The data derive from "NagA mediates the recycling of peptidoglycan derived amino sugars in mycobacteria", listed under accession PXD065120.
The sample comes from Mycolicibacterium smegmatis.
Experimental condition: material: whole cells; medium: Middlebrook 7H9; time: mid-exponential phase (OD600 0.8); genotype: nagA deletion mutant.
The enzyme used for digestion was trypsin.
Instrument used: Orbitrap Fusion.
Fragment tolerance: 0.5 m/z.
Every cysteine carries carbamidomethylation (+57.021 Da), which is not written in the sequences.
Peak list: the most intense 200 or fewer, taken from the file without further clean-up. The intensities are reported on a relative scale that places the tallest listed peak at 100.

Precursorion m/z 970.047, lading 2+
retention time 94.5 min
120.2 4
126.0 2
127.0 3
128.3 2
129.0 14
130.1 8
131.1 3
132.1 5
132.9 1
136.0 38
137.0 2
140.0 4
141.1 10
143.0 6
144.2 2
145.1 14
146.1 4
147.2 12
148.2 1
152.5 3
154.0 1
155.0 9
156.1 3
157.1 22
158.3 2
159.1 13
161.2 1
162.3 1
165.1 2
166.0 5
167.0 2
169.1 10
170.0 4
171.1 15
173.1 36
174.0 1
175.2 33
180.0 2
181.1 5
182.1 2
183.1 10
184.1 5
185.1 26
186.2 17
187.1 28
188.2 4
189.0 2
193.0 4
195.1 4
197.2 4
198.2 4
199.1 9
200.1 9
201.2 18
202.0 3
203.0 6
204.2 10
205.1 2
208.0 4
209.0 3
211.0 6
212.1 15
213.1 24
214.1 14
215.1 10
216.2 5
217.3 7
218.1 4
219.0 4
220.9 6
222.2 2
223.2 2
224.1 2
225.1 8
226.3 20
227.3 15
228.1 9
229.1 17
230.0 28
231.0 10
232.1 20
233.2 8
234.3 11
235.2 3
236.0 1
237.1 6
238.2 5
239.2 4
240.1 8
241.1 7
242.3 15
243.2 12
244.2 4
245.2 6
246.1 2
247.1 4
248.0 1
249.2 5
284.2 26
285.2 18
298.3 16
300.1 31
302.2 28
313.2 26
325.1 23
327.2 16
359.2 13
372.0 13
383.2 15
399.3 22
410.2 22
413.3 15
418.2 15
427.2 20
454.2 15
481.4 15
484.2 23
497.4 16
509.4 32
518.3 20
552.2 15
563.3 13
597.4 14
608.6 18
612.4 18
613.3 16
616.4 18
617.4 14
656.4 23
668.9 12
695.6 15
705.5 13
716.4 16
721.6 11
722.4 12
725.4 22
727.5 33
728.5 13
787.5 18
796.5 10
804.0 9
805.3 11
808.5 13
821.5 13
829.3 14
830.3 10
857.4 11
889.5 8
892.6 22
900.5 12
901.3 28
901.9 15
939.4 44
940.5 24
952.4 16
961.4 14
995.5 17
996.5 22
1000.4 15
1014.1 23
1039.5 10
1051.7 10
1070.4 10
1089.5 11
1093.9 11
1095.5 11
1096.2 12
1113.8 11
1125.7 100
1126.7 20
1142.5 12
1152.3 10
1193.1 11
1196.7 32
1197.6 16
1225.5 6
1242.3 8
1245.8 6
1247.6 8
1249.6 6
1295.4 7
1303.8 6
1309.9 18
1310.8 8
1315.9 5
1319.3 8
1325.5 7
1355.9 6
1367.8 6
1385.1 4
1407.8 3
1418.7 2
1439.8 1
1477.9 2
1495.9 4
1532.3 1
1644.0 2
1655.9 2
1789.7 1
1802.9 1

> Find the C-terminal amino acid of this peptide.
The residue is lysine (K).

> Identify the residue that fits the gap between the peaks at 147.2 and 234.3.
Peak-to-peak difference 87.1; matches serine (S), residue mass 87.0.

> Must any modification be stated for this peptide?
Nope.

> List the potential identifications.
QTTLGELAPGAALVVNVASK (0.99)

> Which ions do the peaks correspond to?
1125.7 → y12
1196.7 → y13
230.0 → b2
313.2 → b3-H2O
213.1 → b2-NH3
484.2 → b5-NH3
725.4 → b7-H2O
518.3 → y5
427.2 → b4-NH3
1126.7 → y12 iso1
612.4 → b6-H2O
1309.9 → y14
1197.6 → y13 iso1
716.4 → y7
212.1 → b2-H2O
129.0 → y1-H2O
563.3 → y12 2+
147.2 → y1
900.5 → y9
234.3 → y2
1039.5 → b11
796.5 → b8-H2O
1310.8 → y14 iso1
1495.9 → y16

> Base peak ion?
m/z 1125.7: y12, the last 12 residues (PGAALVVNVASK), charge 1+.